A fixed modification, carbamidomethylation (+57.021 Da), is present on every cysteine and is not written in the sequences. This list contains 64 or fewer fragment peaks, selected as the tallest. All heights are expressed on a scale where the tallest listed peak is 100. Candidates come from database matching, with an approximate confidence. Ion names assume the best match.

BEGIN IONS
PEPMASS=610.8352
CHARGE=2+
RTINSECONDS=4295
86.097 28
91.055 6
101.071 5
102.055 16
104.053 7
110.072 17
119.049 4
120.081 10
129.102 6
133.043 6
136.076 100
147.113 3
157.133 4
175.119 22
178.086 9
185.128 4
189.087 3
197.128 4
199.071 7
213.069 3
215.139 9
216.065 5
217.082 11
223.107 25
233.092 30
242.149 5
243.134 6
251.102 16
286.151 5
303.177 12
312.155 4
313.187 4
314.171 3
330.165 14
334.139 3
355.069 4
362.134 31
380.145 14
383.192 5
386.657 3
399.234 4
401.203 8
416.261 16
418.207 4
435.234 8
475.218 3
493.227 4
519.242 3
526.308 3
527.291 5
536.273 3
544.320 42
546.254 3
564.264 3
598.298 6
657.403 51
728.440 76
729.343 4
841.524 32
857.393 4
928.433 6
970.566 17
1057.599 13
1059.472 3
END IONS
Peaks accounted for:
m/z 86.097: imm. L/I
m/z 101.071: imm. Q
m/z 102.055: imm. E
m/z 136.076: imm. Y
m/z 157.133: internal-LA-CO
m/z 175.119: y1
m/z 185.128: internal-LA
m/z 189.087: internal-SE-CO
m/z 199.071: internal-SE-H2O
m/z 215.139: internal-EL-CO
m/z 217.082: internal-SE
m/z 223.107: a2
m/z 233.092: b2-H2O
m/z 242.149: internal-IQ
m/z 243.134: internal-EL
m/z 251.102: b2
m/z 286.151: y2-NH3
m/z 303.177: y2
m/z 312.155: internal-SEL-H2O
m/z 313.187: internal-AIQ
m/z 314.171: internal-ELA
m/z 330.165: internal-SEL
m/z 362.134: b3-H2O
m/z 380.145: b3
m/z 399.234: y3-NH3
m/z 401.203: internal-SELA
m/z 416.261: y3
m/z 475.218: b4-H2O
m/z 493.227: b4
m/z 526.308: y4-H2O
m/z 527.291: y4-NH3
m/z 536.273: a5
m/z 544.320: y4
m/z 546.254: b5-H2O
m/z 564.264: b5
m/z 657.403: y5
m/z 728.440: y6
m/z 841.524: y7
m/z 970.566: y8
m/z 1057.599: y9
First choice: YSELAIQLQR
P(correct): 0.99
Mass error: -0.2 ppm
Backbone bonds with an ion: 9 of 9
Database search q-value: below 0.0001
Source protein: DEP domain-containing protein (zgc:152951, A0A8C4DD34)
Position in protein: 277-286
Measured neutral mass: 1219.656 Da
Order not shown by the fragments: none

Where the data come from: The sample material stems from Dicentrarchus labrax. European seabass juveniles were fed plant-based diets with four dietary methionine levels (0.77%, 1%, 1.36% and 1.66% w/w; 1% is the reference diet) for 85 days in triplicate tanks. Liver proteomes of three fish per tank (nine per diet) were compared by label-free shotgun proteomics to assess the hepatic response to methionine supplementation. Conditions of this sample: material: liver; time: 85 days of feeding. Protease: trypsin. Acquisition was done on Q Exactive.